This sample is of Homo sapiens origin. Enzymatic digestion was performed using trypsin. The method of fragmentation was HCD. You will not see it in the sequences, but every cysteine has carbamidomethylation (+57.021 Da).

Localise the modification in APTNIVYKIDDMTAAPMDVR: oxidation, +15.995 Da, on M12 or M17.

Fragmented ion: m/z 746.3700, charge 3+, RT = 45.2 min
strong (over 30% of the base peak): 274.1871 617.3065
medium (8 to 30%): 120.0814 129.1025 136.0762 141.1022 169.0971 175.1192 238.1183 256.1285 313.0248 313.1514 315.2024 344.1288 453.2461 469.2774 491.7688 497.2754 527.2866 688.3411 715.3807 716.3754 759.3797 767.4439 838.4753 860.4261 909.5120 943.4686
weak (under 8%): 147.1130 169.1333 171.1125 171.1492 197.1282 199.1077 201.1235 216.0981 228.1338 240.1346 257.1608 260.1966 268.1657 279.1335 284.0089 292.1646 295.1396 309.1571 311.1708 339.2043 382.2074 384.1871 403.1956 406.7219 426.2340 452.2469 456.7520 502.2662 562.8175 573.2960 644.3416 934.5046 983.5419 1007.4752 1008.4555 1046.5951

Modification site M12, peptide APTNIVYKIDDM(+15.99)TAAPMDVR. For y5 at 617.3065, y6 at 688.3411 and y7 at 759.3797, M12 gives a match and placement on M17 gives none.

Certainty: 99%
Assigned peaks:
136.0762  Y immonium
141.1022  a2
169.0971  b2
171.1125  PT-CO internal
175.1192  y1
199.1077  PT internal
216.0981  TN internal
228.1338  NI internal
240.1346  AAP internal
257.1608  y2-NH3
274.1871  y2
292.1646  YK internal
295.1396  PTN-H2O internal
309.1571  y5++
313.1514  PTN internal
344.1288  PMD internal
384.1871  b4
426.2340  PTNI internal
469.2774  a5
497.2754  b5
617.3065  y5
688.3411  y6
759.3797  y7
860.4261  y8
943.4686  y9-CH4SO